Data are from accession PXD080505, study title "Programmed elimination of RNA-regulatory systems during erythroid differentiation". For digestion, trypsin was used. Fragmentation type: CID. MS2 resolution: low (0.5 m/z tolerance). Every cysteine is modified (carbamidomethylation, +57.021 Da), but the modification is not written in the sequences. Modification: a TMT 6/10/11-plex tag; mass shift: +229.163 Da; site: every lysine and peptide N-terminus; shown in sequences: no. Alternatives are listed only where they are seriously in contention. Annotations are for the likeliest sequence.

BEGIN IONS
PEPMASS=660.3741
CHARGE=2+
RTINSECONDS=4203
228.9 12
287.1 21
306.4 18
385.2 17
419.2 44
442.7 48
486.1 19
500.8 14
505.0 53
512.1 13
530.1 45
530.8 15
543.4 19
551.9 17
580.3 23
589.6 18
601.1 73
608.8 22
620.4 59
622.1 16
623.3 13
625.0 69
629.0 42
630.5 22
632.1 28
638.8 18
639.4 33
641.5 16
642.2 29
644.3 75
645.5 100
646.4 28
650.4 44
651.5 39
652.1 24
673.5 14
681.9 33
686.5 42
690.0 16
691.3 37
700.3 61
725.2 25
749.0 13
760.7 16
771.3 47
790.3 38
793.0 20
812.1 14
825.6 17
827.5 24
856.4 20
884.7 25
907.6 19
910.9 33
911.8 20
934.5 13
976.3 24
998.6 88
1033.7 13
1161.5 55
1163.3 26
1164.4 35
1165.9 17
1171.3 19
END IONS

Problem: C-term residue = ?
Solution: Arginine, R.

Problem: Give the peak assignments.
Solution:
b1	287.1
b3-H2O	512.1
b3	530.1
y5	620.4
b4	629.0
y6	691.3
b5	700.3
b6	771.3
y7	790.3
y8	976.3
b8	998.6
y9	1033.7

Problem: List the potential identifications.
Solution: GGWVAALNFR - 99%

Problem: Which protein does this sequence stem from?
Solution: Bcl-2 homologous antagonist/killer (Bak1, O08734, Mus musculus), residues 173 to 182.

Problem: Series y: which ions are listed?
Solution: y5, y6, y7, y8 and y9.